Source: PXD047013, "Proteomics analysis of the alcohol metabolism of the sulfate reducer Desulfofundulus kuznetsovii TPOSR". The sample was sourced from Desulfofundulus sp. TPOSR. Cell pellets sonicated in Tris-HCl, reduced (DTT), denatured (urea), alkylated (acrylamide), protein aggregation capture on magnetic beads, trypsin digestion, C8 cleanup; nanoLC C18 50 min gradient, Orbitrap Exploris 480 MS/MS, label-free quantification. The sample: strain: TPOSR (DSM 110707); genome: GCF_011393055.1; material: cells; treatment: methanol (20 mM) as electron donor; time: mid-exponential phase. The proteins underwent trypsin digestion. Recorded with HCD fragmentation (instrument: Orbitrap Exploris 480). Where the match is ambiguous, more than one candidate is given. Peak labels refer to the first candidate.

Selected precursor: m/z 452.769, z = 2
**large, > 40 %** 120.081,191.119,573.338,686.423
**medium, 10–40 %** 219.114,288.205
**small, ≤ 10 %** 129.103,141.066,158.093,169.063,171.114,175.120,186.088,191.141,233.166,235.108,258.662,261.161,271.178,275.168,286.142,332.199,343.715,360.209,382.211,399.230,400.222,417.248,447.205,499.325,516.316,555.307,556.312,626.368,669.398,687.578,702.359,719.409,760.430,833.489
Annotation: 120.081 (immonium F) | 158.093 (y1-NH3) | 171.114 (internal LG) | 175.120 (y1) | 191.119 (a2) | 219.114 (b2) | 233.166 (internal FL-CO) | 258.662 (y4²⁺) | 261.161 (internal FL) | 271.178 (y2-NH3) | 286.142 (internal GVE) | 288.205 (y2) | 332.199 (b3) | 343.715 (y6²⁺) | 400.222 (y3-NH3) | 417.248 (y3) | 516.316 (y4) | 556.312 (y5-NH3) | 573.338 (y5) | 669.398 (y6-NH3) | 686.423 (y6) | 833.489 (y7)
Best candidate: AFLGVELR
Confidence: moderate, 70%
Not ruled out: AFIGVELR [very weak, 30%]
Leucine and isoleucine cannot be told apart here.